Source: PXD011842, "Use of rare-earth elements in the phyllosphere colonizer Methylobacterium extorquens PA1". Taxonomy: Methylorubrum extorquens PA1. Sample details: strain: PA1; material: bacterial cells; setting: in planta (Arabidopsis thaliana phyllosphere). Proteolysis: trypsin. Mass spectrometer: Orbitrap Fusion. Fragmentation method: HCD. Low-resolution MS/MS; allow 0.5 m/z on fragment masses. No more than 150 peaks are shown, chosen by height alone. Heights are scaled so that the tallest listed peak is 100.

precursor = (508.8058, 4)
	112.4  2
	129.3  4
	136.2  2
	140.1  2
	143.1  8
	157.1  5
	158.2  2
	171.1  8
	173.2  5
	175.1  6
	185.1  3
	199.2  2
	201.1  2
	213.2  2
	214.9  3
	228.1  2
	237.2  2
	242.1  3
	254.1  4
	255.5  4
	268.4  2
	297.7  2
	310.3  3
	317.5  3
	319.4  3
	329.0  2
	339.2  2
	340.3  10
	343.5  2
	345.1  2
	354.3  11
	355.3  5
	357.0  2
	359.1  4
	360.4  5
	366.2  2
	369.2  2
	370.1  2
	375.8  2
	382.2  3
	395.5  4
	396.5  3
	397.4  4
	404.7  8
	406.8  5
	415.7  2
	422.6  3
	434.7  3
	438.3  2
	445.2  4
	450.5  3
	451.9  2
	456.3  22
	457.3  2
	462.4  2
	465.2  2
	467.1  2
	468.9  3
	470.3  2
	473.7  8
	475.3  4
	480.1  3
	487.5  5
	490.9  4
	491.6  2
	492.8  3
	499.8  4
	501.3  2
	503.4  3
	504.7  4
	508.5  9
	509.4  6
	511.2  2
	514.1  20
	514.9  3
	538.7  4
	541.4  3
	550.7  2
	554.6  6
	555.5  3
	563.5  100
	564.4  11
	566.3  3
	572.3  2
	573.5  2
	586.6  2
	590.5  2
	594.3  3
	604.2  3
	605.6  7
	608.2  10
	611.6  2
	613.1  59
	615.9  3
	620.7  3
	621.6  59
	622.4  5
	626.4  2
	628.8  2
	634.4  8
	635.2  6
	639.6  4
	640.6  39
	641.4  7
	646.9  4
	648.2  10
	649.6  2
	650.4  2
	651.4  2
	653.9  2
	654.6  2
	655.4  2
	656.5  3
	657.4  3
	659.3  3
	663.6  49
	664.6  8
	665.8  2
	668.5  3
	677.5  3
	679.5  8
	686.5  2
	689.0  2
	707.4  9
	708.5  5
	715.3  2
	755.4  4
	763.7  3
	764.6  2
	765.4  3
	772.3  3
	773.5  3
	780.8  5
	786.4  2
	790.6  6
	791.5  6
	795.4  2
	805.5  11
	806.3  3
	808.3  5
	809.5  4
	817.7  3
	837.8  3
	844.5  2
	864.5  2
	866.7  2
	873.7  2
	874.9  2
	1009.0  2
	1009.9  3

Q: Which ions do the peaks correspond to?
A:
175.1 y1+
656.5 y6+
755.4 y7+
456.3 y8++
514.1 y9++
563.5 y10++
613.1 y11++
663.6 y12++
621.6 y17+++
640.6 y18+++
171.1 b2+
608.2 b6+
707.4 b7+
354.3 b7++
143.1 a2+
708.5 b7+ iso1

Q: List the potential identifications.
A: LGPRPSVTVVDRVPSLALR (99%)

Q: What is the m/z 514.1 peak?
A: Identity of m/z 514.1: y9++ - the last 9 residues (DRVPSLALR), charge 2+.